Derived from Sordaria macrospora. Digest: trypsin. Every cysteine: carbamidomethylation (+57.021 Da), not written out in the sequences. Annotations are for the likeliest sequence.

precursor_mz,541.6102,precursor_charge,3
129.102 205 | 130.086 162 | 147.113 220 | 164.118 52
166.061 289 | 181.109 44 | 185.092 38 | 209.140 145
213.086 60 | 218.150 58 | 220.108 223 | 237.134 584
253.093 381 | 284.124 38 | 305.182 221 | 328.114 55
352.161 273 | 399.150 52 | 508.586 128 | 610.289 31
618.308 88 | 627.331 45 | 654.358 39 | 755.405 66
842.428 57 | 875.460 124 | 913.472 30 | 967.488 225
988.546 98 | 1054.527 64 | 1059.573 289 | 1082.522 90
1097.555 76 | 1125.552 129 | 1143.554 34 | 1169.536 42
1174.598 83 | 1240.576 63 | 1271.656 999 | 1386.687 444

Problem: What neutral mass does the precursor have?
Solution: 1621.809 Da, which is the difference m/z − 1.00728 multiplied by 3.

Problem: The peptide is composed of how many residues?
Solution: Length: 15 residues.

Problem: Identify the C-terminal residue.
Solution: K, that is, lysine.

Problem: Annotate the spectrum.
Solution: 147.113: y1, 218.150: y2, 305.182: y3, 618.308: y6, 875.460: y8, 988.546: y9, 1059.573: y10, 1174.598: y11, 1271.656: y12, 1386.687: y13, 508.586: y14^3, 237.134: b2, 352.161: b3, 129.102: y1-H2O, 130.086: y1-NH3, 627.331: y12-H2O^2, 209.140: a2, 185.092: DP-CO internal, 213.086: DP internal, 253.093: HD internal, 284.124: PDA internal, 328.114: DPD internal, 399.150: DPDA internal, 654.358: PDALTR internal

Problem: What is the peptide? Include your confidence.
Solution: VHDPDALTRPTDSAK
Certainty: 99%
Alternatives: none in contention